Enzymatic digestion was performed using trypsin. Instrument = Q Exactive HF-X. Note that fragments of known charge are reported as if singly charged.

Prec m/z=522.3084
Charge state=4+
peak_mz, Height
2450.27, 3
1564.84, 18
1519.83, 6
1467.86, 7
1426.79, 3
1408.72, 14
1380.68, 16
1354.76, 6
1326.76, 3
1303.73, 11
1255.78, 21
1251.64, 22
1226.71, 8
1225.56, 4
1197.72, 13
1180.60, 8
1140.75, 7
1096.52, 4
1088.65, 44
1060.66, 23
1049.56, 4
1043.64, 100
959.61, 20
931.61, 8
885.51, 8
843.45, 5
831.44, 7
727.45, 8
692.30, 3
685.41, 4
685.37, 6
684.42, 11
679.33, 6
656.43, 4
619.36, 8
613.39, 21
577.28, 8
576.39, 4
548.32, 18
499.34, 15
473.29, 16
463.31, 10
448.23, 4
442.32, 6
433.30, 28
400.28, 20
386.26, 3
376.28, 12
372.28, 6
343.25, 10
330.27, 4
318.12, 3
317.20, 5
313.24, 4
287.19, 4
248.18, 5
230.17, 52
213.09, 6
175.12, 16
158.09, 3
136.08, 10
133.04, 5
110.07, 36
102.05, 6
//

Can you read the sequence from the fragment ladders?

The neutral mass calculated from the precursor m/z 522.3084 and charge 4+ is 2085.204 Da.

y ladder, starting at 19.018 for water plus a proton, read from the C-terminus:
y1 376.28: +357.26 = K(+229.16)
y2 433.30: +57.02 = G
y3 548.32: +115.02 = perhaps D
y4 619.36: +71.04 = A
y6 831.44: +212.08 = a gap (could be D + P, in either order)
y8 1303.73: +472.29 = a gap (could be D + K(+229.16), in either order)
Delta (MH+ - last y): 782.48 = an open gap

Reading the b ions from the N-terminus, with a proton (1.007) as the start:
b1 287.19: +286.18 = G with the terminal +229.16
b2 400.28: +113.09 = L/I
b3 499.34: +99.06 = V
b4 613.39: +114.05 = N
b5 684.42: +71.03 = A
b7 1140.75: +456.33 = a gap (could be K(+229.16) + V, in either order)
b8 1255.78: +115.03 = D
b10 1467.86: +212.08 = a gap (could be D + P, in either order)

b 684.42 plus y 1303.73 differs from the neutral mass plus two protons by 99.07 = V
b 1140.75 plus y 1303.73 differs from the neutral mass plus two protons by 357.26 = K(+229.16)

These steps get as far as (tmt)-GLVNAVK(tmt)D[212.08]A[115.02]GK(tmt), leaving the gaps open. Read L as L or I.

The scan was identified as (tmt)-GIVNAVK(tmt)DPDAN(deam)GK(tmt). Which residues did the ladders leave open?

PD accounts for the 212.08 gap (calc. 212.080).
N(deam) accounts for the 115.02 gap (calc. 115.027).
The whole peptide comes to 2085.204 Da, against 2085.204 measured.

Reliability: very strong, 99%
Ion assignments: [(376.28, "y1+"), (433.30, "y2+"), (548.32, "y3+"), (619.36, "y4+"), (831.44, "y6+"), (1303.73, "y8+"), (287.19, "b1+"), (400.28, "b2+"), (499.34, "b3+"), (613.39, "b4+"), (684.42, "b5+"), (1140.75, "b7+"), (1255.78, "b8+"), (1467.86, "b10+"), (372.28, "a2+"), (656.43, "a5+"), (685.37, "int(K(tmt)DPD)"), (230.17, "tag ion")]